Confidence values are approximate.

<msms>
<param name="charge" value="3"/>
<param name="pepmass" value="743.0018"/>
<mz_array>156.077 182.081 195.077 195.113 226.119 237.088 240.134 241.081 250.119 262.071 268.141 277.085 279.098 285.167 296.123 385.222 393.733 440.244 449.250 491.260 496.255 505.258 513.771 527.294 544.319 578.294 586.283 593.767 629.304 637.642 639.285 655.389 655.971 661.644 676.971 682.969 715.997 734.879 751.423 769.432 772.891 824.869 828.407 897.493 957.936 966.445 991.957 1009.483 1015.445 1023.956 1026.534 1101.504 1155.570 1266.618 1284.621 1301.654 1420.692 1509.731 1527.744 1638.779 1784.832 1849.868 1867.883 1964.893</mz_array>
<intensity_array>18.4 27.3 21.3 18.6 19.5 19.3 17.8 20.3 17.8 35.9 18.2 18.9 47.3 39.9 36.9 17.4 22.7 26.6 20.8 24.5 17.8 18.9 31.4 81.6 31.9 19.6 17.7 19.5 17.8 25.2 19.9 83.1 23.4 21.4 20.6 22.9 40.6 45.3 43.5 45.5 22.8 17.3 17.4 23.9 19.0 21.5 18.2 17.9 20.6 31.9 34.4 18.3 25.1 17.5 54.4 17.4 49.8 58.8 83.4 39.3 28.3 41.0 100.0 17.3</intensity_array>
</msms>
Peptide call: QRIEKNQEEEKDQEM[Oxidation]NY
How sure: 0.98
Modifications: oxidation on M15
Elemental formula: C90H143N27O37S
Theoretical neutral mass: 2225.9859 Da
Error: -1.0 ppm
Source protein: Vitellogenin-6 (vit-6, P18948)
Position in protein: 1528-1544
Labelled peaks:
* 182.081 = y1
* 296.123 = y2
* 285.167 = b2
* 527.294 = b4
* 655.389 = b5
* 769.432 = b6
* 385.222 = b6++
* 897.493 = b7
* 449.250 = b7++
* 1026.534 = b8
* 513.771 = b8++
* 1155.570 = b9
* 578.294 = b9++
* 1284.621 = b10
* 1527.744 = b12
* 828.407 = b13++
* 1784.832 = b14
* 966.445 = b15++
* 279.098 = y2-NH3
* 268.141 = b2-NH3
* 751.423 = b6-H2O
* 440.244 = b7-H2O++
* 505.258 = b8-NH3++
* 1266.618 = b10-H2O
* 1509.731 = b12-H2O
* 1638.779 = b13-NH3
* 1867.883 = b15-CH4SO
* 957.936 = b15-NH3++
* 277.085 = int(EM[Oxidation])

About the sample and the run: Sample: Caenorhabditis elegans. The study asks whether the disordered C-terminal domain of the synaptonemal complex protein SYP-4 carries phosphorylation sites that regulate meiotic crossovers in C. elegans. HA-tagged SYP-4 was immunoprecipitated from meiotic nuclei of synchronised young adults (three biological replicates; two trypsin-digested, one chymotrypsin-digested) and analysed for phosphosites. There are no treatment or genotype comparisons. Experimental condition: strain: syp-4::ha(ie29); gfp::cosa-1(meIs8); genotype: HA-tagged SYP-4, GFP-tagged COSA-1; material: meiotic nuclei from germline; time: young adult (48 hours after L1); medium: peptone-enriched nematode growth medium with E. coli OP50; treatment: bait: anti-HA antibody (SYP-4::HA); extract: anti-HA immunoprecipitation, in-gel digestion. The peptides come from proteins digested with chymotrypsin.